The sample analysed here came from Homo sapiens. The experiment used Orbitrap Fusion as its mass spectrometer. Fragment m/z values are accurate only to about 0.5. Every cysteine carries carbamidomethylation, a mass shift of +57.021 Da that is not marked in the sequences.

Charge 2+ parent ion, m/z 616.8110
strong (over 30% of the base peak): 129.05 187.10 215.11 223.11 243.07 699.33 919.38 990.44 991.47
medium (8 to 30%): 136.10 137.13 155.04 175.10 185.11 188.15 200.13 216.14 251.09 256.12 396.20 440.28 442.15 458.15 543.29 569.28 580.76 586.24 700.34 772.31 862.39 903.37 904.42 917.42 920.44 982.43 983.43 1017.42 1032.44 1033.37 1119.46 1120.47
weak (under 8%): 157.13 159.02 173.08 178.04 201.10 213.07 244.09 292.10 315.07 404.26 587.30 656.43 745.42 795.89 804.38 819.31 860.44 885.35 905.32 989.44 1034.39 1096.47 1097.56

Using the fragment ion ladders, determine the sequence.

Precursor: m/z 616.8110; charge: 2+; neutral mass: 1231.607 Da.

y series, reading in from the C-terminus, initial value water plus a proton (19.018):
y ion 185.11: +166.09 = residues not identified by this step
y ion 458.15: +273.04 = tentatively C(+57.02) + L/I, or S + W, order unknown
y ion 586.24: +128.09 = K/Q
y ion 699.33: +113.09 = L/I
y ion 862.39: +163.06 = Y
y ion 919.38: +56.99 = G
y ion 990.44: +71.06 = A
y ion 1119.46: +129.02 = E
Gap between the last y ion and the whole peptide (MH+): 113.15 = L/I

Reading, N- to C-terminus: LEAGYL(K/Q){273.04}{166.09} (unresolved stretches are given as masses). Each L may be isoleucine.

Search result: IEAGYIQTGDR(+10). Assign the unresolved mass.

The gap of 273.04 is TGD, calculated 273.096.
The gap of 166.09 is R(+10), calculated 166.109.
Total: 1231.607 Da calculated, 1231.607 Da from the precursor.

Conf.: 99%
Fragment assignments: {"y1": 185.11, "y4": 458.15, "y5": 586.24, "y6": 699.33, "y7": 862.39, "y8": 919.38, "y9": 990.44, "y10": 1119.46, "b2": 243.07, "y5-NH3": 569.28, "a2": 215.11, "Imm-Y": 136.10, "y5 iso1": 587.30, "y6 iso1": 700.34, "y8 iso1": 920.44, "y9 iso1": 991.47, "y10 iso1": 1120.47}